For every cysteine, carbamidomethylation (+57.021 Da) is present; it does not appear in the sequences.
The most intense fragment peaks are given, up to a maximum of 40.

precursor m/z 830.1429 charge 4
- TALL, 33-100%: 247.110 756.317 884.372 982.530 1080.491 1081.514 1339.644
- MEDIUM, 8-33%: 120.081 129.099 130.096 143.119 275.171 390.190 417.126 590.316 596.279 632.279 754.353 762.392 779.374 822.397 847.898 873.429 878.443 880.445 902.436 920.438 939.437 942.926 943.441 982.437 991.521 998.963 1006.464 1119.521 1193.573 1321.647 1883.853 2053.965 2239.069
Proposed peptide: FGPFFCQPVIAGLGDEDKPFICTMDSIGAK
Chance of being right: 90%
Other candidates: nothing close
Explained intensity: 54% | Cleavages seen: 13 of 29 | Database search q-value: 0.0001
Fragment assignments:
  120.08 imm. F
  275.17 y3+
  417.13 int. GDED
  590.32 y6+
  596.28 b5+
  756.32 b6+
  822.40 y8+
  847.90 y15-NH3++
  884.37 b7+
  982.44 y9+
  998.96 y18++
  1080.49 b9+
  1119.52 y21++
  1193.57 b10+
  1321.65 b12+
  1339.64 y12+
  1883.85 y17+
  2053.97 y19+

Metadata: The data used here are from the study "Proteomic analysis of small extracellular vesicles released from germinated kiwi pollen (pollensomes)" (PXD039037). Organism(s): Actinidia chinensis. The sample: material: extracellular vesicles from pollen; treatment: germinated pollen; medium: germination medium (10% sucrose, boric acid, calcium nitrate). Digested with trypsin. The peptides were measured on TripleTOF 6600.